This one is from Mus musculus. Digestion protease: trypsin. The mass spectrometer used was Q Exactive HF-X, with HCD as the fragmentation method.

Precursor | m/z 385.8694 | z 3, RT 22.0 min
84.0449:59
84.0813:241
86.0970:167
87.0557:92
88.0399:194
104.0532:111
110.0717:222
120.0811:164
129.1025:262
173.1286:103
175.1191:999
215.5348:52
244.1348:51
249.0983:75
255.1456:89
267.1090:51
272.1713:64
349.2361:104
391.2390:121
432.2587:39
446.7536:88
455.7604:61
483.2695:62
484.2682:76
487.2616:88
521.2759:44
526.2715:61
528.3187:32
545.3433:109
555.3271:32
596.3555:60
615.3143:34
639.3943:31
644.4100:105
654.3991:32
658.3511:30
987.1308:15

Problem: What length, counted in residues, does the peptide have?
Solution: A total of 9 residues.

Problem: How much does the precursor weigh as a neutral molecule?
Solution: 1154.586 Da, where the mass equals 3 times (m/z − 1.00728).

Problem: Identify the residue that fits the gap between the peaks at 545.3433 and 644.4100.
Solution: The gap amounts to 99.0667; the matching residue is valine (V) at residue mass 99.0684.

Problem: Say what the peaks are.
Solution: 432.2587 y3 | 545.3433 y4 | 644.4100 y5 | 391.2390 y6++ | 455.7604 y7++ | 521.2759 y8++ | 129.1025 y1-H2O | 528.3187 y4-NH3 | 446.7536 y7-H2O++ | 87.0557 a1 | 84.0449 immonium E-H2O | 84.0813 immonium K-NH3 | 86.0970 immonium L/I | 104.0532 immonium M | 110.0717 immonium H

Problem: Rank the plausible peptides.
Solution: NMEHVLREK
Posterior probability: 99%
Alternative assignments: nothing close

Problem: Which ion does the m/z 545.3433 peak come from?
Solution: Identity of m/z 545.3433: y4 - the last 4 residues (LREK), charge 1+.